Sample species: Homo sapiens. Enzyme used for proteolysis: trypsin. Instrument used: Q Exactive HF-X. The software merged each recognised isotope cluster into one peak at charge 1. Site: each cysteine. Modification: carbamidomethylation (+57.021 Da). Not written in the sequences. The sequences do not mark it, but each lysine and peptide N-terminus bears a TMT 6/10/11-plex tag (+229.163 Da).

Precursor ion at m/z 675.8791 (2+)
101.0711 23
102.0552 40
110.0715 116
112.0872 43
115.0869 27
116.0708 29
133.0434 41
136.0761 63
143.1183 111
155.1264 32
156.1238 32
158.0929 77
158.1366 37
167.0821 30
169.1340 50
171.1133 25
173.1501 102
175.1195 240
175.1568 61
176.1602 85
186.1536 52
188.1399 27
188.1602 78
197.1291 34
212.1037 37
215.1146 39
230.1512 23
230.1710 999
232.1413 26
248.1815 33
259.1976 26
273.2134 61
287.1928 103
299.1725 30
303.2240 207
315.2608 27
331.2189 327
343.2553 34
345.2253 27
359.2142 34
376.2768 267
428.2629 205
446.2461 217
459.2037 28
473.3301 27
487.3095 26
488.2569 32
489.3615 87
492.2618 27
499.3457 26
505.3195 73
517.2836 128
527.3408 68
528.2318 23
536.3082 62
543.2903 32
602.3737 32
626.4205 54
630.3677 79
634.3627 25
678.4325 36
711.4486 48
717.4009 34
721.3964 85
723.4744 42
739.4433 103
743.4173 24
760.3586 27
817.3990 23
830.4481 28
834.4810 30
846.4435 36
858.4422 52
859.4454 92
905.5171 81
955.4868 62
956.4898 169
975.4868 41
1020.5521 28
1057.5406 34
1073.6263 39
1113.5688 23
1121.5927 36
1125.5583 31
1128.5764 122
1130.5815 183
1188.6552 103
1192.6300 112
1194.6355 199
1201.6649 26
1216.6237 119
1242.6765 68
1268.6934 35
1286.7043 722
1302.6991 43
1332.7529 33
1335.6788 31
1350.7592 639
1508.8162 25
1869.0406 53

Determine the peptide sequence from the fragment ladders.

From precursor m/z 675.8791 and charge 2+, the neutral mass comes to 1349.744 Da.

y ions, from the C-terminus, starting at water plus a proton (19.018):
y1 376.2768: +357.2590 = K(+229.16)
y2 505.3195: +129.0427 = E
y3 634.3627: +129.0432 = E
y4 721.3964: +87.0337 = S
y5 834.4810: +113.0846 = L/I
y6 905.5171: +71.0361 = A
y7 1020.5521: +115.0350 = D
Remaining mass between the last y ion and MH+: 330.20 = T with the terminal +229.16

b ladder, starting at 1.007 for a proton, read from the N-terminus:
b1 331.2189: +330.2116 = T with the terminal +229.16
b2 446.2461: +115.0272 = D
b3 517.2836: +71.0375 = A
b4 630.3677: +113.0841 = L/I
b5 717.4009: +87.0332 = S
b6 846.4435: +129.0426 = E
b7 975.4868: +129.0433 = E
(MH+ - H2O) less the final b ion: 357.25 = K(+229.16)

TDAISEEK, calculated mass 1349.744 Da, is the peptide that was matched. Caveat: nothing in these steps tells L from I.

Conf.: 99%
Peaks accounted for:
102.06	imm E
230.17	cleaved tag
303.22	a1
331.22	b1
376.28	y1
446.25	b2
487.31	y2-18
505.32	y2
517.28	b3
602.37	a4
630.37	b4
634.36	y3
717.40	b5
721.40	y4
834.48	y5
846.44	b6
905.52	y6
975.49	b7
1020.55	y7
1350.76	precursor